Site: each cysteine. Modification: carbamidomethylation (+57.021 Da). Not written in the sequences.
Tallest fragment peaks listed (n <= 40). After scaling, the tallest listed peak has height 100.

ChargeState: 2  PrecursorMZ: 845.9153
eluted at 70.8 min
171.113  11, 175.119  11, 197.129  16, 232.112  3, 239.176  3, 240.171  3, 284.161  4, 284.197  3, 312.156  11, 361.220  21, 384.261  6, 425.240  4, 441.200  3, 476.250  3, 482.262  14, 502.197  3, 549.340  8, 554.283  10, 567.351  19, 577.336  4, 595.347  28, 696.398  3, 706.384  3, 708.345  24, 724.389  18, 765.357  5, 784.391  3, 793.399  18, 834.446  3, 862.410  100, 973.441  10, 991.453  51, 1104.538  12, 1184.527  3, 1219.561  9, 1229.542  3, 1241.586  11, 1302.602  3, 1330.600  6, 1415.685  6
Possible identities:
1) CVLVDLEPGTMDSVR | 99%
Calculated monoisotopic mass: 1689.8066 Da
Matched intensity: 49%
Cleavages seen: 8 of 14
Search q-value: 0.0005
Annotated peaks:
862.410,y8
991.453,y9
361.220,y3
1104.538,y10
175.119,y1
973.441,y9-H2O
1219.561,y11
1330.600,b12
765.357,y7
232.112,a2
1302.602,a12
502.197,internal PGTMD
476.250,y4

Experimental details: Protease for the digest: trypsin. Spectrometer: Q Exactive.